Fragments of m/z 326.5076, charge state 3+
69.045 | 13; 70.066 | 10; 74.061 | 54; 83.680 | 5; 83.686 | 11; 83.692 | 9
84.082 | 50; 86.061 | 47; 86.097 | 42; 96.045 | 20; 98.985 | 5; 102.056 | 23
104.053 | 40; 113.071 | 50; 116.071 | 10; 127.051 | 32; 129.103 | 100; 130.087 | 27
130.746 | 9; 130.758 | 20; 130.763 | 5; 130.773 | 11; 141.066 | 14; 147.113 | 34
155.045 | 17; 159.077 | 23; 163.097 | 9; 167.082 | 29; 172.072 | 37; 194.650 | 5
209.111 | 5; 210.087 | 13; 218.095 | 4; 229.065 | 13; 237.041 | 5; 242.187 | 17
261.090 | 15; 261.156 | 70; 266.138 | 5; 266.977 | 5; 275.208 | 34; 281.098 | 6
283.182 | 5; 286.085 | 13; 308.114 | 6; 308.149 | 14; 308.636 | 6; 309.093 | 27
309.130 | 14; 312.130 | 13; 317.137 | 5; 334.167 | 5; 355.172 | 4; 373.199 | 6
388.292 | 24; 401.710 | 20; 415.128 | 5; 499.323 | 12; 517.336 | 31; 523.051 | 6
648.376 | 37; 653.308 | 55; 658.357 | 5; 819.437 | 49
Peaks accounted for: 147.113 [y1 +K] | 74.061 [y1++] | 275.208 [y2 +K] | 388.292 [y3 +I] | 194.650 [y3++] | 517.336 [y4 +E] | 648.376 [y5 +M] | 819.437 [y7 +GN] | 159.077 [b2 +GT] | 129.103 [y1-H2O] | 130.087 [y1-NH3] | 499.323 [y4-H2O] | 373.199 [y6-NH3++] | 401.710 [y7-NH3++] | 141.066 [b2-H2O] | 312.130 [b4-H2O] | 84.082 [imm(K-NH3)] | 86.097 [imm(L/I)] | 102.056 [imm(E)] | 104.053 [imm(M)]
Likeliest peptide: GTGNMEIKK (99%)
PTMs: none
Chemical formula: C40H72N12O14S
Precursor mass error: -0.2 ppm
Bonds covered: 6 of 8
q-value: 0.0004
Source protein: Protein mono-ADP-ribosyltransferase PARP9 (PARP9, Q8IXQ6)
Position in protein: 431-439
Precursor neutral mass: 976.501 Da

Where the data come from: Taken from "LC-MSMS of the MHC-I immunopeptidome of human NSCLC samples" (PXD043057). Taxon: Homo sapiens. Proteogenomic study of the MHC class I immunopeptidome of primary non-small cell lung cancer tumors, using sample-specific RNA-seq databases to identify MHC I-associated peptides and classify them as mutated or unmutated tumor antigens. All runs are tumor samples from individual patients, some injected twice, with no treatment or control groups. Conditions of this sample: material: lung tumor tissue; clinical group: non-small cell lung carcinoma; extract: MHC class I immunoprecipitation (W6/32), eluted peptides. Enzyme field: none; sample not digested. The experiment used orbitrap as its mass spectrometer.